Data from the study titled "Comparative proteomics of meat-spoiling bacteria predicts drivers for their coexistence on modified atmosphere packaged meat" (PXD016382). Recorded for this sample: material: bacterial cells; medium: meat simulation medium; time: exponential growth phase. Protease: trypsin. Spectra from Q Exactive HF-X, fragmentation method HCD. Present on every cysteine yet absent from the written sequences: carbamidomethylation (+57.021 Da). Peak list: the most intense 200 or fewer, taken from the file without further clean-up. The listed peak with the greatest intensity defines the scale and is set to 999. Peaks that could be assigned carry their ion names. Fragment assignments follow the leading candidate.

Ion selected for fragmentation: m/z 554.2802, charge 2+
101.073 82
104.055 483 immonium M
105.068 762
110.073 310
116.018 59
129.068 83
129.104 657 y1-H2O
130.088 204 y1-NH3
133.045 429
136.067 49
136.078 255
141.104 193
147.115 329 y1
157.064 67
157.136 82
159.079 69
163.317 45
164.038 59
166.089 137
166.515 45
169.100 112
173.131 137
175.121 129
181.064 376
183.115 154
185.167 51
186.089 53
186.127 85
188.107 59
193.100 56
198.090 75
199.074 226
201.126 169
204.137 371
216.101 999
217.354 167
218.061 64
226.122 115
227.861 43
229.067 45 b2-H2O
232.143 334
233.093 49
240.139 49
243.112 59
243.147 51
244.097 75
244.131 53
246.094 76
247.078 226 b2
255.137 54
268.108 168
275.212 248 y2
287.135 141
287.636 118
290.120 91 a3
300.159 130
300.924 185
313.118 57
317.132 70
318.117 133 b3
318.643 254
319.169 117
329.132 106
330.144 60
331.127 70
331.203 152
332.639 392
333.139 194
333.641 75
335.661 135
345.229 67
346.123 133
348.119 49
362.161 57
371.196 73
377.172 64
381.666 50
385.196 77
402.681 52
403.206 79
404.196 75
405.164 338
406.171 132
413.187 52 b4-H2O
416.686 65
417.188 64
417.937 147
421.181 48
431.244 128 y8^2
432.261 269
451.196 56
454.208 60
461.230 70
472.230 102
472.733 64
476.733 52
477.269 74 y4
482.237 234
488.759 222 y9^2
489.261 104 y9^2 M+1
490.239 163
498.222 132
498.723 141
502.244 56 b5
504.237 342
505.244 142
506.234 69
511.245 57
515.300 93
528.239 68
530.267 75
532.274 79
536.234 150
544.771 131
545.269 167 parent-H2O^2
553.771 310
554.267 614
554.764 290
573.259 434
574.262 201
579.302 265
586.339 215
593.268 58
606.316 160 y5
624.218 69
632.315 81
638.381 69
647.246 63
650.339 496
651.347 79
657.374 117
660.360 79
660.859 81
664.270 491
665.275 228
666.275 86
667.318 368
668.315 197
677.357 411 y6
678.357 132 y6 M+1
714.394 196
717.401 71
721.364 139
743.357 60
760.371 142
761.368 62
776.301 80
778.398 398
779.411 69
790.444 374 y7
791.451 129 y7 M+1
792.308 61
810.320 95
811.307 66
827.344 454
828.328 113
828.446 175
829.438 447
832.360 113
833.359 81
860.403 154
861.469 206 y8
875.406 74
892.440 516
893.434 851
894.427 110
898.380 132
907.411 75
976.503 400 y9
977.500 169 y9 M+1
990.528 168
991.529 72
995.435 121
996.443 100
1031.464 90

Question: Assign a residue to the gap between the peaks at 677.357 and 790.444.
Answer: Difference 113.087, in line with leucine or isoleucine (L/I) (residue mass 113.084).

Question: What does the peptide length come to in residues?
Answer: A total of 10 residues.

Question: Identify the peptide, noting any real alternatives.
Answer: MN[Deamidated]ALAESDKK, probability 0.99

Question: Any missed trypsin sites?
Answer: Total missed: 1 (after K9).